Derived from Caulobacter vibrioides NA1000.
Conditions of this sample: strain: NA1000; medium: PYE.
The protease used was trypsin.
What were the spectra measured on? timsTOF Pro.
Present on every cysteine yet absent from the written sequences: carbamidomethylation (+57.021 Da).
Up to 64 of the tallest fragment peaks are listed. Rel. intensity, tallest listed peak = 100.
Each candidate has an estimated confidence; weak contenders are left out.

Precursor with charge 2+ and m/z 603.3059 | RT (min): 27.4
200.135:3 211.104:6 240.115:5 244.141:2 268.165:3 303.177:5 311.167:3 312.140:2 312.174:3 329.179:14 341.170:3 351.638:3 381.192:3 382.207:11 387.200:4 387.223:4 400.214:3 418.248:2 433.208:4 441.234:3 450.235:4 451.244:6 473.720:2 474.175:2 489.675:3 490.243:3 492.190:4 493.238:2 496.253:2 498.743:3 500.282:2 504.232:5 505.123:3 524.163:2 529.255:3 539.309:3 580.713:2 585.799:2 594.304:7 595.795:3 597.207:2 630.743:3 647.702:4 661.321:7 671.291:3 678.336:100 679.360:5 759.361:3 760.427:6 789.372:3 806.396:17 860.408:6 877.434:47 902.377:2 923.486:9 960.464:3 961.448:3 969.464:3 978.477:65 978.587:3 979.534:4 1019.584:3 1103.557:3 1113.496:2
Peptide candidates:
- NITAQPMFQR (0.99)
PTMs: none
Formula: C52H84N16O15S
Theoretical neutral mass: 1204.6023 Da
Cleavages seen: 5 of 9
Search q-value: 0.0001
Source protein: Lipopolysaccharide export system ATP-binding protein LptB (CCNA_03714, A0A0H3CCX7)
Species: Caulobacter vibrioides
Specificity: one end was not made by the enzyme
Stretches of unproven order: N1-I2, P6-F8, Q9-R10
Annotation: {"211.10": "b2-NH3", "303.18": "y2", "311.17": "b3-H2O", "329.18": "b3", "382.21": "b4-H2O", "400.21": "b4", "594.30": "precursor-H2O++", "661.32": "y5-NH3", "678.34": "y5", "789.37": "y6-NH3", "806.40": "y6", "860.41": "y7-NH3", "877.43": "y7", "960.46": "y8-H2O", "961.45": "y8-NH3", "978.48": "y8"}